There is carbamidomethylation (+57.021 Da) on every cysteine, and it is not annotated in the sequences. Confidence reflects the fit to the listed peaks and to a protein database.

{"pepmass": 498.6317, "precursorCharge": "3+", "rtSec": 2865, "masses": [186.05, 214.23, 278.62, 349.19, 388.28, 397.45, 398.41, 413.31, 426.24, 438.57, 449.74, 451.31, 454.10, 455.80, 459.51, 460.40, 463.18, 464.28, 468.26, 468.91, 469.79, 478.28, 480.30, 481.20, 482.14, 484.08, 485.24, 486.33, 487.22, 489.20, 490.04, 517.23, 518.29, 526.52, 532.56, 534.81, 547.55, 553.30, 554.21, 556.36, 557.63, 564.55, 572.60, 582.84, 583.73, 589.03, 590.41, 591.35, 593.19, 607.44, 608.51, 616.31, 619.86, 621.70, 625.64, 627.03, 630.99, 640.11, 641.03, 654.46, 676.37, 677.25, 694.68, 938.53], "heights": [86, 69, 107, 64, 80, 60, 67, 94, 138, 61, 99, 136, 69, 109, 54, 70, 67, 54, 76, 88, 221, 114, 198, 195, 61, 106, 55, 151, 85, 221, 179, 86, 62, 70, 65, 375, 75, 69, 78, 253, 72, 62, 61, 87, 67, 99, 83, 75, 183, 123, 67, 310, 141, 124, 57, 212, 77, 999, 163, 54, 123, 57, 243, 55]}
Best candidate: AALGLPSSKLPAAAAR
How sure: 0.99
Modifications: none | Molecular formula: C66H116N20O19 | Monoisotopic mass: 1492.8726 Da | Precursor mass error: +0.5 ppm | Explained intensity: 27% | Bonds covered: 8 of 15 | Species: Mus musculus | Residues whose order the peaks leave open: G4-L5, P11-A12, A13-R16
Assigned peaks: 278.62 = y6++, 349.19 = b8++, 388.28 = y4, 413.31 = b9++, 426.24 = b5, 469.79 = b10++, 486.33 = y10++, 534.81 = y11++, 556.36 = y6, 616.31 = b14-H2O++ or b14-NH3++, 619.86 = y13++, 676.37 = y14++, 938.53 = b10

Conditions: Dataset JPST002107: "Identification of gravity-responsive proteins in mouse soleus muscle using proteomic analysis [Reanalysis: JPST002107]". Sample species: Mus musculus. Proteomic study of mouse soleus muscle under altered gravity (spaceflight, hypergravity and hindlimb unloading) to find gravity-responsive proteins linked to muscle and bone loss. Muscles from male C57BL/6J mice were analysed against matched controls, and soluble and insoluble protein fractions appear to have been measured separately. Protease: trypsin. Spectra from LTQ Orbitrap Elite, fragmentation method CID. Fragment m/z values are accurate only to about 0.5.